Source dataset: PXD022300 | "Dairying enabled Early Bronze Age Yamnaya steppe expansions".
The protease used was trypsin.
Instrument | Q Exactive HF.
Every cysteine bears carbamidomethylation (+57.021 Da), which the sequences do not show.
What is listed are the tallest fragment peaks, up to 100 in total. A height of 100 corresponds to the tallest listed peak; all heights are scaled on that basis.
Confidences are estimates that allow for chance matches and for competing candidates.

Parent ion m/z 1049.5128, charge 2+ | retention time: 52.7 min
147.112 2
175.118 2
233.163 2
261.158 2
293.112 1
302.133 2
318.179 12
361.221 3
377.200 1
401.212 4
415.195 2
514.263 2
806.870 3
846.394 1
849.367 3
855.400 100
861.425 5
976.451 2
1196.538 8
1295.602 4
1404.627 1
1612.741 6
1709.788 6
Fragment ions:
147.112  y1
377.200  y3
861.425  y8
976.451  y9
1196.538  y11
1295.602  y12
1612.741  y15
806.870  y15²⁺
1709.788  y16
855.400  y16²⁺
261.158  b2
318.179  b3
846.394  y16-H2O²⁺
233.163  a2
415.195  internal PPGY
514.263  internal PPGYV
Matches: {"LFGAPPGYVGYDEGGQLTEK": 0.99}
Mods: none
Formula: C96H140N22O31
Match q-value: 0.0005
Precursor neutral mass: 2097.011 Da